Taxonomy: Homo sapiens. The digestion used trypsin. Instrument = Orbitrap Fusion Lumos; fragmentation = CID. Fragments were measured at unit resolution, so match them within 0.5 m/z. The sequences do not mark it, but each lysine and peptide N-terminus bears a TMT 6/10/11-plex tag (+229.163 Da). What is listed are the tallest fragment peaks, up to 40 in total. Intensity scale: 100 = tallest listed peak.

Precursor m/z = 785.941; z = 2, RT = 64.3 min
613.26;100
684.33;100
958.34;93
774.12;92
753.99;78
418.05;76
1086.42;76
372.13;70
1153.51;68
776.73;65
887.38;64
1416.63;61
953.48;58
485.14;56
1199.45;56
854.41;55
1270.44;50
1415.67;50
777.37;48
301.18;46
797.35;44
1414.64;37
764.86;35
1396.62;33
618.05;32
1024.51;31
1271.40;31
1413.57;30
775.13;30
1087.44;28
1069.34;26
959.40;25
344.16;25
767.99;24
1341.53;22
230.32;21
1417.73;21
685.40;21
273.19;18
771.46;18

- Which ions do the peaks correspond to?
  418.05 [y(4)]; 618.05 [y(6)]; 774.12 [y(8)]; 887.38 [y(9)]; 958.34 [y(10)]; 1086.42 [y(11)]; 1199.45 [y(12)]; 1270.44 [y(13)]; 301.18 [b(1)]; 372.13 [b(2)]; 485.14 [b(3)]; 613.26 [b(4)]; 684.33 [b(5)]; 797.35 [b(6)]; 854.41 [b(7)]; 953.48 [b(8)]; 1024.51 [b(9)]; 1153.51 [b(10)]; 1396.62 [b(13)]; 1069.34 [y(11)-NH3]; 273.19 [a(1)]; 344.16 [a(2)]; 776.73 [precursor-H2O++]; 685.40 [b(5) M+1]; 775.13 [y(8) M+1]; 959.40 [y(10) M+1]; 1087.44 [y(11) M+1]; 1271.40 [y(13) M+1]

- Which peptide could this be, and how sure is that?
  AALQALGVAEGGER, probability 99%